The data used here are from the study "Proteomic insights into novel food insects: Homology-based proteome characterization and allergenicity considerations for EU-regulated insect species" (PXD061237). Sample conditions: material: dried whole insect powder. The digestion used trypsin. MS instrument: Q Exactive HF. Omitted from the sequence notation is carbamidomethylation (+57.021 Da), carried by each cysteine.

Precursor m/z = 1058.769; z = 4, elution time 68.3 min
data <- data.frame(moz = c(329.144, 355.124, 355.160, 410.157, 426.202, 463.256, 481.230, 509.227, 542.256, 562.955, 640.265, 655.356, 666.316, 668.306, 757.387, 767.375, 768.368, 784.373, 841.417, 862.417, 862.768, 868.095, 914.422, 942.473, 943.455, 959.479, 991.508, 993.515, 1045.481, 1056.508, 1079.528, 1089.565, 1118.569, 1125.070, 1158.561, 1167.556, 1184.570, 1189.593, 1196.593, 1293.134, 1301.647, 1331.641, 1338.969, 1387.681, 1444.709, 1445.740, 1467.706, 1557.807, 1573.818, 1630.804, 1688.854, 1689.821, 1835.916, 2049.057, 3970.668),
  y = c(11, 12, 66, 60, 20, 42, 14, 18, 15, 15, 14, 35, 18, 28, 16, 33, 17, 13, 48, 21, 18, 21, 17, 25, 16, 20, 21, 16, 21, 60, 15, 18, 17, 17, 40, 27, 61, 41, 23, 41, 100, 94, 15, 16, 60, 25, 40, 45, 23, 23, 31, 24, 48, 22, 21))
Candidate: FMMVMSLDKLAEAYPQEAQNVFMLLFQNTGETHEIR
Est. probability: 0.99
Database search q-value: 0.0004
Protein match: Vitellogenin A (VgA, A0A1L5LBJ0)
Protein positions: 161-196
Neutral mass: 4231.047 Da
Order taken from the database: F1-M3, S6-K9, A11-A13, P15-Q19, N20-V21, G30-E31, T32-R36
Annotated peaks:
m/z 329.144: internal-QEA
m/z 355.160: internal-PQE
m/z 410.157: b3
m/z 426.202: internal-PQEA
m/z 481.230: a4
m/z 509.227: b4
m/z 542.256: b9(2+)
m/z 640.265: b5
m/z 655.356: y5
m/z 666.316: y11(2+)
m/z 668.306: internal-PQEAQN
m/z 767.375: y6-NH3
m/z 841.417: y7
m/z 868.095: y22(3+)
m/z 942.473: y8
m/z 959.479: y16-NH3(2+)
m/z 1056.508: y9
m/z 1167.556: y10-NH3
m/z 1184.570: y10
m/z 1196.593: b10
m/z 1293.134: y22-NH3(2+)
m/z 1301.647: y22(2+)
m/z 1331.641: y11
m/z 1444.709: y12
m/z 1467.706: b13
m/z 1557.807: y13
m/z 1630.804: y28-NH3(2+)
m/z 1688.854: y14
m/z 1835.916: y15
m/z 2049.057: y17